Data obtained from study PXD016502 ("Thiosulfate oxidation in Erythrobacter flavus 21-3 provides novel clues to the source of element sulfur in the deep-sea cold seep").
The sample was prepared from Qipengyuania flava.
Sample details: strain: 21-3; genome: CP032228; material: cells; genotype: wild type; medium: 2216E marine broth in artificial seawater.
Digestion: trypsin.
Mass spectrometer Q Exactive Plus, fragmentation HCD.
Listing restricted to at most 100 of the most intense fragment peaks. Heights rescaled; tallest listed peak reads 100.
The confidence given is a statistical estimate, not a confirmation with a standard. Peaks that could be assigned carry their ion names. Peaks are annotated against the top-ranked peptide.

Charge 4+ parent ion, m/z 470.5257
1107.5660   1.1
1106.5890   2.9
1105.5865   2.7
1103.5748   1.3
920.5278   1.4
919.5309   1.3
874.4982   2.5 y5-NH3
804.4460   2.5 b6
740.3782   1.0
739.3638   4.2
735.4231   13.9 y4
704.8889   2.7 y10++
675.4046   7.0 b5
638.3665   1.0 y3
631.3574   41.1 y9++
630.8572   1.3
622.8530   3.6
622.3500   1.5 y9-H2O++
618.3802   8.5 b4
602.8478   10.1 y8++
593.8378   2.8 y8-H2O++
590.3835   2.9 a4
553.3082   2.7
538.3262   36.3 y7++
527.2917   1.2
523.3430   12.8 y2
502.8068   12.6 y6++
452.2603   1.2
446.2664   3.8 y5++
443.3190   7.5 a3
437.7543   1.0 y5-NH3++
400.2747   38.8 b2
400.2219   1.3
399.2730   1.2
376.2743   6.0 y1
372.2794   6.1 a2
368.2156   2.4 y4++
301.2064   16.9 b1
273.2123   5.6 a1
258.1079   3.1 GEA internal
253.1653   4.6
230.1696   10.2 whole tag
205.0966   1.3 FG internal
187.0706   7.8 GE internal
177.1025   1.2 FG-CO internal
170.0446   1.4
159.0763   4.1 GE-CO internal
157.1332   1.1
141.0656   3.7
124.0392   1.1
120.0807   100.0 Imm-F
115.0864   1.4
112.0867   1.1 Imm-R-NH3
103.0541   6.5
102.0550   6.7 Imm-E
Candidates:
#1 [TMT6plex]-AVAFGEALRPDFK[TMT6plex] (near certain)
Modifications: a TMT 6/10/11-plex tag on the N-terminus and a TMT 6/10/11-plex tag on K13; Formula: C82[13C]8H141N19[15N]2O22; Precursor error: -1.7 ppm; Protein: Serine hydroxymethyltransferase (glyA, A0A5P6NEJ3); Location: 285-297; Taxon: Qipengyuania flava; Measured neutral mass: 1878.074 Da